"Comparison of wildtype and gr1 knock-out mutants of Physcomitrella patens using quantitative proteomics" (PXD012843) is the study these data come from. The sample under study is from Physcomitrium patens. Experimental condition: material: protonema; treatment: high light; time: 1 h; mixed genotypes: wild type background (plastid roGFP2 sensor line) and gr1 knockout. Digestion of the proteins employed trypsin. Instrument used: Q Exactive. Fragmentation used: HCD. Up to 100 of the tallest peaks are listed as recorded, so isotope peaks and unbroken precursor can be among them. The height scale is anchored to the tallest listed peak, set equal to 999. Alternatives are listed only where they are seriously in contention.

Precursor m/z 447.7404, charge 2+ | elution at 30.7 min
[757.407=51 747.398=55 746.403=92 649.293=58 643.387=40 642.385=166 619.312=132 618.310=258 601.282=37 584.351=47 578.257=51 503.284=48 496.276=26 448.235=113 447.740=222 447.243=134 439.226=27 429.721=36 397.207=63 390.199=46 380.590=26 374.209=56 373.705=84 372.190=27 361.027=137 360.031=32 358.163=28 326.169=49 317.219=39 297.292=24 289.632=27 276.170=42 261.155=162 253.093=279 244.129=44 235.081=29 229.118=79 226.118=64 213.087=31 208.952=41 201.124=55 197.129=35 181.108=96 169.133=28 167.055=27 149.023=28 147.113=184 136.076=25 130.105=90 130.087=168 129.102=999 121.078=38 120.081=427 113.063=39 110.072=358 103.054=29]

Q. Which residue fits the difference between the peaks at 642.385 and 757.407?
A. gap=115.022; residue=aspartate (D); residue mass=115.027

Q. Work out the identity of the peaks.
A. 147.113 [y1]; 317.219 [y3]; 642.385 [y6]; 757.407 [y7]; 253.093 [b2]; 578.257 [b5]; 289.632 [b5++]; 649.293 [b6]; 129.102 [y1-H2O]; 130.087 [y1-NH3]; 235.081 [b2-H2O]; 439.226 [parent-NH3++]; 447.740 [parent++]; 326.169 [internal-PVE]; 397.207 [internal-PVEA]; 496.276 [internal-PVEAV]; 110.072 [imm(H)]; 130.105 [y1-H2O isotope]; 643.387 [y6 isotope]

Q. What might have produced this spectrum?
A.
- HDPVEAVK | 0.90
Probable co-eluting peptide: FKDLENK [z=2] - 261.155 [y2]; 276.170 [b2]; 390.199 [y3]; 503.284 [y4]; 618.310 [y5]; 746.403 [y6]